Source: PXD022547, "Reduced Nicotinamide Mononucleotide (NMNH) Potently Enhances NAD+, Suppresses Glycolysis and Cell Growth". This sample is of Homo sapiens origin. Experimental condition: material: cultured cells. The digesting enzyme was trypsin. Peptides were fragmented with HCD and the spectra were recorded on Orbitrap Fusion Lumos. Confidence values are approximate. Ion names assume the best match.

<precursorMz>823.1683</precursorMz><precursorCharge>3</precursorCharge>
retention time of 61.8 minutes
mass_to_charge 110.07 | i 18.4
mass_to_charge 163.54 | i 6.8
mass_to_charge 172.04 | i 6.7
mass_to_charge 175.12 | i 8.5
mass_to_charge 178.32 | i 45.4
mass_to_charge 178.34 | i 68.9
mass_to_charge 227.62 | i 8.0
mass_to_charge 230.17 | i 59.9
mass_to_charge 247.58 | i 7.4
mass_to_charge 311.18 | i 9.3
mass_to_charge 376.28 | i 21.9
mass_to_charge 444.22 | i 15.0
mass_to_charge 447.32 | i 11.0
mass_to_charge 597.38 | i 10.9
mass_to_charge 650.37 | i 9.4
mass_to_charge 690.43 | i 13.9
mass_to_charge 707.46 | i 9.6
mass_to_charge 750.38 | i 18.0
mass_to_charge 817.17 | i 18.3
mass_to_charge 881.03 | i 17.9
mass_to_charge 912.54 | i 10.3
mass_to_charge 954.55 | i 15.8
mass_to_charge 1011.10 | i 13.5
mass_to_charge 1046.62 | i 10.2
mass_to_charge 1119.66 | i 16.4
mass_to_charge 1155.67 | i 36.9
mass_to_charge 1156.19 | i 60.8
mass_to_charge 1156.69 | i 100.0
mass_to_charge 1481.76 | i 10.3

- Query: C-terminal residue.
  K, lysine.

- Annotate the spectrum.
  376.28 -> y1 | 447.32 -> y2 | 707.46 -> y4 | 597.38 -> y6++ | 690.43 -> y8++ | 912.54 -> y12++ | 881.03 -> b10++ | 954.55 -> b11++ | 1011.10 -> b12++ | 1046.62 -> b13++ | 817.17 -> prec-H2O+++ | 230.17 -> tag ion

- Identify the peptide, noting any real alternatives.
  (tmt)-K(tmt)GSEVESVK(tmt)EFLAK(tmt) (almost certain, 99%)

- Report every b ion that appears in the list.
  b10, b11, b12 and b13.

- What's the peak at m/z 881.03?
  m/z 881.03 is b10++: the first 10 residues (KGSEVESVKE), charge 2+.

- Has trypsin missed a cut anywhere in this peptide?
  Yes: after K1 and K9 (2 in all).